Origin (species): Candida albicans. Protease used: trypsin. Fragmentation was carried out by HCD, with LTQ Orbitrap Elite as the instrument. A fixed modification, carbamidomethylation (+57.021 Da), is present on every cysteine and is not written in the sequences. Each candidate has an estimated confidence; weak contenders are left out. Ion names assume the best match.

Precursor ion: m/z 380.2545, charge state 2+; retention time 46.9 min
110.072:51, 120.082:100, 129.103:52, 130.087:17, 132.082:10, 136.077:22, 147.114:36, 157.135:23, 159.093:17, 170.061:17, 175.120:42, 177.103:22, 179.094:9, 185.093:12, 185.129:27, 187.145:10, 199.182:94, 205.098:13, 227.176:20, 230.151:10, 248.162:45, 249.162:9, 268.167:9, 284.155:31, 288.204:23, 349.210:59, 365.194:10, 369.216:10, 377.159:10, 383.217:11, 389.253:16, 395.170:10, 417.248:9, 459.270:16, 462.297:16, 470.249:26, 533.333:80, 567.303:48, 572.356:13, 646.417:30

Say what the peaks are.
[(199.182, "a2"), (533.333, "y5"), (349.210, "y3"), (129.103, "y1-H2O"), (248.162, "y2"), (147.114, "y1"), (646.417, "y6"), (227.176, "b2"), (130.087, "y1-NH3"), (462.297, "y4"), (230.151, "y2-H2O")]

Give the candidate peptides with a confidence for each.
  LLAITTK | secure

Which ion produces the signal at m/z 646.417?
At m/z 646.417 the ion is y6, which denotes the last 6 residues (LAITTK), charge 1+.

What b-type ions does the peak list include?
b2.

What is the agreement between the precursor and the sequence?
Theoretical m/z = 380.2524, thus error = +5.6 ppm.

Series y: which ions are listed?
y1, y2, y3, y4, y5 and y6.